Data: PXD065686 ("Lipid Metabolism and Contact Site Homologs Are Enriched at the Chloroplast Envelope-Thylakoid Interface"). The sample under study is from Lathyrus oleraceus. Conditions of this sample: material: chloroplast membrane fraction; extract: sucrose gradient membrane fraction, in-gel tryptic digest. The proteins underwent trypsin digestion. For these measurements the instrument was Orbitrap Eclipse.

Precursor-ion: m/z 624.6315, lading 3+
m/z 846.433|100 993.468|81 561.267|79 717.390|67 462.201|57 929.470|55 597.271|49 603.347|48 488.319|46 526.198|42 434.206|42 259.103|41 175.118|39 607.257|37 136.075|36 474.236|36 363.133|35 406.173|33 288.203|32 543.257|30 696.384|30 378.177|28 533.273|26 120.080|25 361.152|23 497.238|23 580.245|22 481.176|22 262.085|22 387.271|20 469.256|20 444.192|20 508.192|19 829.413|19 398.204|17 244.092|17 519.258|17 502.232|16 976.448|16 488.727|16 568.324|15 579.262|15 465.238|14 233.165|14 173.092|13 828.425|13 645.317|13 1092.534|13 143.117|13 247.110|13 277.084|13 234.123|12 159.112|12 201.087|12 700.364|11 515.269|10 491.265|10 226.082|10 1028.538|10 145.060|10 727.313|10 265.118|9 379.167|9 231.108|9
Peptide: SGNFLSSSVM(ox)ENDTVLR 99%
Formula: C77H126N22O30S
Theoretical neutral mass: 1870.8731 Da
Intensity explained: 51%
Taxon: Pisum sativum
Residues whose order the peaks leave open: S1-G2
Fragment assignments:
m/z 846.433|100 [y7] 993.468|81 [y8] 561.267|79 [n/a] 717.390|67 [y6] 462.201|57 [n/a] 929.470|55 [y8-CH4SO] 597.271|49 [n/a] 603.347|48 [y5] 488.319|46 [y4] 526.198|42 [n/a] 434.206|42 [n/a] 259.103|41 [b3] 175.118|39 [y1] 607.257|37 [n/a] 136.075|36 [n/a] 474.236|36 [n/a] 363.133|35 [n/a] 406.173|33 [b4] 288.203|32 [y2] 543.257|30 [n/a] 696.384|30 [n/a] 378.177|28 [a4] 533.273|26 [n/a] 120.080|25 [imm F] 361.152|23 [n/a] 497.238|23 [y8++] 580.245|22 [n/a] 481.176|22 [n/a] 262.085|22 [n/a] 387.271|20 [y3] 469.256|20 [n/a] 444.192|20 [n/a] 508.192|19 [n/a] 829.413|19 [y7-NH3] 398.204|17 [n/a] 244.092|17 [internal-EN] 519.258|17 [b5] 502.232|16 [b5-NH3] 976.448|16 [y8-NH3] 488.727|16 [y8-NH3++] 568.324|15 [n/a] 579.262|15 [n/a] 465.238|14 [y8-CH4SO++] 233.165|14 [n/a] 173.092|13 [n/a] 828.425|13 [y7-H2O] 645.317|13 [n/a] 1092.534|13 [y9] 143.117|13 [n/a] 247.110|13 [internal-VM(ox)] 277.084|13 [internal-M(ox)E] 234.123|12 [n/a] 159.112|12 [n/a] 201.087|12 [n/a] 700.364|11 [y6-NH3] 515.269|10 [n/a] 491.265|10 [a5] 226.082|10 [internal-EN-H2O] 1028.538|10 [y9-CH4SO] 145.060|10 [b2] 727.313|10 [n/a] 265.118|9 [n/a] 379.167|9 [n/a] 231.108|9 [a3]